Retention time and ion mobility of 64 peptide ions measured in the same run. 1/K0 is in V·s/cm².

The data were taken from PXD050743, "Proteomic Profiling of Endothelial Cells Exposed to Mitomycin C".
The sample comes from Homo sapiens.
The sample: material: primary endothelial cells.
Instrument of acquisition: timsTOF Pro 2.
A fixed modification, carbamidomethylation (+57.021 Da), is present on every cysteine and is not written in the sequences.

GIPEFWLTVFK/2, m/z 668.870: 62.1 min, 1/K0 0.974
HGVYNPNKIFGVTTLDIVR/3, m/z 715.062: 46.2 min, 1/K0 0.931
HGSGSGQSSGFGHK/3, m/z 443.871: 0.2 min, 1/K0 0.778
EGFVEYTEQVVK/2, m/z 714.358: 36.0 min, 1/K0 0.994
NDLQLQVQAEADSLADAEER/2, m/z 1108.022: 44.7 min, 1/K0 1.242
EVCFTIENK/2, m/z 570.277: 23.4 min, 1/K0 0.894
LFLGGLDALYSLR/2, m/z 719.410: 60.6 min, 1/K0 1.044
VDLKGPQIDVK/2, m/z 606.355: 22.5 min, 1/K0 0.941
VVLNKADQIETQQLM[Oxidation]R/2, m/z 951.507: 21.1 min, 1/K0 1.187
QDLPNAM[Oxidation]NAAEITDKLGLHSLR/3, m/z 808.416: 43.2 min, 1/K0 1.024
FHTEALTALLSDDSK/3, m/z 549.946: 42.2 min, 1/K0 0.866
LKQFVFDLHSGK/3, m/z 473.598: 27.8 min, 1/K0 0.778
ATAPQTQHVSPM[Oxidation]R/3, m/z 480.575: 7.2 min, 1/K0 0.830
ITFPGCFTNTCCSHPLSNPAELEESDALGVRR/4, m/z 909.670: 45.9 min, 1/K0 1.105
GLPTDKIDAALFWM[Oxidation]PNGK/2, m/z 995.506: 50.9 min, 1/K0 1.183
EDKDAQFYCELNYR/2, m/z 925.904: 26.6 min, 1/K0 1.105
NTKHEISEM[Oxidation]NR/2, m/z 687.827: 5.3 min, 1/K0 0.950
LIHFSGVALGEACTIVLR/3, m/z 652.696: 52.3 min, 1/K0 0.866
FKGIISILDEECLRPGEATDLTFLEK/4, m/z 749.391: 58.4 min, 1/K0 0.917
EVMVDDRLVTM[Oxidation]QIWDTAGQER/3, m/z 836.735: 45.9 min, 1/K0 1.046
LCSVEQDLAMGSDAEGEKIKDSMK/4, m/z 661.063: 33.1 min, 1/K0 0.936
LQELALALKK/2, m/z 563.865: 27.3 min, 1/K0 0.919
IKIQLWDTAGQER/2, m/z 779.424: 33.8 min, 1/K0 1.053
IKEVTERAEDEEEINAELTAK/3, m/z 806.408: 22.0 min, 1/K0 0.947
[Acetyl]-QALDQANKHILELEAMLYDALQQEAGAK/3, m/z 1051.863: 53.1 min, 1/K0 1.288
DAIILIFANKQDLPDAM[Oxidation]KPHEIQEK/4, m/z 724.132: 43.9 min, 1/K0 0.977
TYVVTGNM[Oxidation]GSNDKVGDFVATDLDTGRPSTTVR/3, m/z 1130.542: 34.2 min, 1/K0 1.296
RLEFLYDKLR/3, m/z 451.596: 31.2 min, 1/K0 0.783
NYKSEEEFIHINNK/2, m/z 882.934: 19.2 min, 1/K0 1.116
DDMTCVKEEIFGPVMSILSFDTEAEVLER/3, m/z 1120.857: 64.0 min, 1/K0 1.132
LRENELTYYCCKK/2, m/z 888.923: 13.8 min, 1/K0 1.120
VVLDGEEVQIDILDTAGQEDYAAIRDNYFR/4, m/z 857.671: 58.7 min, 1/K0 1.077
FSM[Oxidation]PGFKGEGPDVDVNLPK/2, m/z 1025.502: 34.7 min, 1/K0 1.180
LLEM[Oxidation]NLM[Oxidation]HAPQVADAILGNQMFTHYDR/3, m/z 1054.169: 52.8 min, 1/K0 1.261
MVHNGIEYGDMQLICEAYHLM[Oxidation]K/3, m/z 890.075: 46.1 min, 1/K0 1.131
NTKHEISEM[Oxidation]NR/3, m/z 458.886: 5.3 min, 1/K0 0.763
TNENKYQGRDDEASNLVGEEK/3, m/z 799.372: 11.7 min, 1/K0 0.946
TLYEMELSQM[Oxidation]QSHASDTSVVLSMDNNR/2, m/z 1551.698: 56.1 min, 1/K0 1.457
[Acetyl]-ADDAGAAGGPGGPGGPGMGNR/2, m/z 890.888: 16.2 min, 1/K0 1.171
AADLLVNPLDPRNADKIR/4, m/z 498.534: 35.7 min, 1/K0 0.771
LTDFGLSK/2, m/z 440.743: 23.4 min, 1/K0 0.781
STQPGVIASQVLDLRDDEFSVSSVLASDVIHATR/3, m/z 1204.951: 60.9 min, 1/K0 1.386
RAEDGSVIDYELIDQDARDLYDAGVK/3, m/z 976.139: 51.3 min, 1/K0 1.138
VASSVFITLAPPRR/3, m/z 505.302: 37.4 min, 1/K0 0.839
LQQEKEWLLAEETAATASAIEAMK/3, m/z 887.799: 57.2 min, 1/K0 1.149
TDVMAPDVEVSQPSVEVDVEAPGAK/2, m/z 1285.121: 42.5 min, 1/K0 1.306
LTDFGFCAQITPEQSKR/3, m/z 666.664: 35.7 min, 1/K0 0.908
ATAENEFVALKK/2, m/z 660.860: 18.9 min, 1/K0 0.973
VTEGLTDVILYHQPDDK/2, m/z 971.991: 38.0 min, 1/K0 1.198
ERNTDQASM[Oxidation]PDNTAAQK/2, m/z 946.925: 5.9 min, 1/K0 1.099
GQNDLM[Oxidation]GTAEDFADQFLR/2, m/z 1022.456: 55.9 min, 1/K0 1.166
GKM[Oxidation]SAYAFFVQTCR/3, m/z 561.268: 32.3 min, 1/K0 0.871
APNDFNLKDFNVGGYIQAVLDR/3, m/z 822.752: 61.2 min, 1/K0 0.953
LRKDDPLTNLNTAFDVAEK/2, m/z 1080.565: 39.6 min, 1/K0 1.295
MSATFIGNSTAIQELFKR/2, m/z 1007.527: 53.3 min, 1/K0 1.268
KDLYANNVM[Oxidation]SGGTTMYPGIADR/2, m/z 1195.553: 27.3 min, 1/K0 1.242
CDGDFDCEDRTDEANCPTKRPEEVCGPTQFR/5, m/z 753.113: 19.4 min, 1/K0 0.973
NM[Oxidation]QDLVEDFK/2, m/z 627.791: 25.9 min, 1/K0 0.936
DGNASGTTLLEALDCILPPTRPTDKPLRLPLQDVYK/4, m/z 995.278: 60.8 min, 1/K0 1.026
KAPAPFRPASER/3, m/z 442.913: 8.8 min, 1/K0 0.810
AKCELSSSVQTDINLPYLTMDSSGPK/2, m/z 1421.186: 49.0 min, 1/K0 1.380
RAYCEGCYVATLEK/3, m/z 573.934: 19.8 min, 1/K0 0.847
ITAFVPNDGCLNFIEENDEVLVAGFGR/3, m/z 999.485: 61.2 min, 1/K0 1.145
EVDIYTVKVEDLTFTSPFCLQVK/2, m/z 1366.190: 60.0 min, 1/K0 1.383